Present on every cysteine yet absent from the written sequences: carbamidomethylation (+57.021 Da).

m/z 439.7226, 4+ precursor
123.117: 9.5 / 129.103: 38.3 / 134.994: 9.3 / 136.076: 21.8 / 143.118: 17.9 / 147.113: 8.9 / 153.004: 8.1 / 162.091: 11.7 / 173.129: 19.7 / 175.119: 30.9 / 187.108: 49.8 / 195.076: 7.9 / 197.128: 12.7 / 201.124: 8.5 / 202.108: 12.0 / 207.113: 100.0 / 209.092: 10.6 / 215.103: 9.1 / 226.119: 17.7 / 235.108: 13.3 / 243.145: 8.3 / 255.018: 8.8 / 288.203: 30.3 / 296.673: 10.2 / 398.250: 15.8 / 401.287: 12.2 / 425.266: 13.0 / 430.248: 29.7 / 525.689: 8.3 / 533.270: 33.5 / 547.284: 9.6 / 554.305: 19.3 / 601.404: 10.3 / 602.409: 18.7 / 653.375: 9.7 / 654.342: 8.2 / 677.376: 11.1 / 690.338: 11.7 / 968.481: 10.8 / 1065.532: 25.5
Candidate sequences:
  SFDVNKPGEEVEHLR (very high, 99%)
Modifications: none | Mass error: +1.4 ppm | Matched intensity: 50% | Bond coverage: 9 of 14 | Source protein: protein-synthesizing GTPase (EIF2S3, D8LMY1) | Protein positions: 237-251 | Neutral mass: 1754.861 Da | Order not shown by the fragments: S1-F2, D3-V4, N5-K6, G8-E10
Fragment assignments: {"207.11": "a2", "187.11": "internal DV-CO", "533.27": "y9++", "175.12": "y1", "288.20": "y2", "1065.53": "y9", "554.31": "y4", "235.11": "b2", "425.27": "y3", "968.48": "y8", "653.38": "y5", "215.10": "internal DV", "243.15": "internal NK", "654.34": "y11++"}

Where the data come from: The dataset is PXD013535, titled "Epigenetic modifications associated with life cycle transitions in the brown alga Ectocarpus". The sample originates from Ectocarpus siliculosus. Recorded for this sample: strain: Ec32; material: histones from isolated nuclei; extract: acid-extracted histones, SDS-PAGE gel band, protease digest. Enzymatic digestion was performed using trypsin. Run on Q Exactive HF-X, fragmented with HCD.